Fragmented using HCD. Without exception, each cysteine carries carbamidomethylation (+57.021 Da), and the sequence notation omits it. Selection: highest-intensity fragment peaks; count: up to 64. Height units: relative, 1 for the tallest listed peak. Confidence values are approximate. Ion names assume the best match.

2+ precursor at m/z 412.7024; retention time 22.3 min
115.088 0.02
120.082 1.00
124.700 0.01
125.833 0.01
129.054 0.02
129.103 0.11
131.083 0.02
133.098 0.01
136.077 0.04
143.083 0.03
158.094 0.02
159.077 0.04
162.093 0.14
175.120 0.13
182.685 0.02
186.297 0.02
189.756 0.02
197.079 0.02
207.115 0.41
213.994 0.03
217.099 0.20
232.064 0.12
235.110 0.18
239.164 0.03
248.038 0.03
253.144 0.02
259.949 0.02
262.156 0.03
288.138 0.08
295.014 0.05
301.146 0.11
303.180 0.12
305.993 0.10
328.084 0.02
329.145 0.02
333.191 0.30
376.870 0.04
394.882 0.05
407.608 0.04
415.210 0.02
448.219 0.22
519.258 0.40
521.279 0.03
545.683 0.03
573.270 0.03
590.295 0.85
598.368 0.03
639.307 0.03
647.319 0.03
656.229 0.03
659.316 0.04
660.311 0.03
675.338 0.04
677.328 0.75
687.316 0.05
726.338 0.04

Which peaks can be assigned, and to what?
115.09 int AA-CO, 120.08 F immonium, 131.08 int SA-CO, 143.08 int AA, 158.09 y1-NH3, 159.08 int SA, 175.12 y1, 207.12 a2, 217.10 b2-H2O, 235.11 b2, 262.16 y2, 288.14 b3-H2O, 333.19 y3, 448.22 y4, 519.26 y5, 573.27 y6-NH3, 590.30 y6, 659.32 y7-H2O, 677.33 y7

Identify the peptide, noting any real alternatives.
FSAADASR (prob. 99%)

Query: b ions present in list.
b2.

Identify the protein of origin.
Ubiquitin-like protein 4A (UBL4A, P11441), residues 107 to 114.